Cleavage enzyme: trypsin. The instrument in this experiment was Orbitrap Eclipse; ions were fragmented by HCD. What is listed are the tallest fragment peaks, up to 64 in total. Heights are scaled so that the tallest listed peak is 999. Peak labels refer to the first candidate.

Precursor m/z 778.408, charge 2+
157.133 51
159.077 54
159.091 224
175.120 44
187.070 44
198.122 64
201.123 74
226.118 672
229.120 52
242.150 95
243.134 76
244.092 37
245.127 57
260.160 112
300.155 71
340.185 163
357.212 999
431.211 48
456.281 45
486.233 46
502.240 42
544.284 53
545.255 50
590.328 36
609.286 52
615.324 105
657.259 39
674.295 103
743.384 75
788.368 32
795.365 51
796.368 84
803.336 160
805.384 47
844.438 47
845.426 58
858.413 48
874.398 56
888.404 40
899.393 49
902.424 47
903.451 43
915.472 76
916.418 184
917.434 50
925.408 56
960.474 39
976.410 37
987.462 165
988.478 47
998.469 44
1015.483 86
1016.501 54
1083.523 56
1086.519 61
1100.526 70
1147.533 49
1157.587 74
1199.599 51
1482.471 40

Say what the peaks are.
y2 +QI: 260.160
y3 +P: 357.212
y4 +V: 456.281
b5: 615.324
b7 +NE: 858.413
b8 +E: 987.462
b9 +I: 1100.526
b10 +V: 1199.599
y2-H2O: 242.150
y2-NH3: 243.134
y3-NH3: 340.185
b9-NH3: 1083.523
a2: 157.133
int. PFWNE: 674.295
int. PFWNEE: 803.336
imm. W: 159.091

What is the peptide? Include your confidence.
1. ALPFWNEEIVPQI | 99%

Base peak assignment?
m/z 357.212 is assigned as y3, that is, the last 3 residues (PQI), charge 1+.

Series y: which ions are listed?
y2, y3 and y4.

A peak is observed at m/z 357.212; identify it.
The signal at m/z 357.212 corresponds to y3, namely the last 3 residues (PQI), charge 1+.

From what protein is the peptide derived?
Phosphoglycerate mutase (Pgam1, A0A8C2QCM0), residues 163 to 175; the same sequence is also encoded elsewhere (other genes: 1).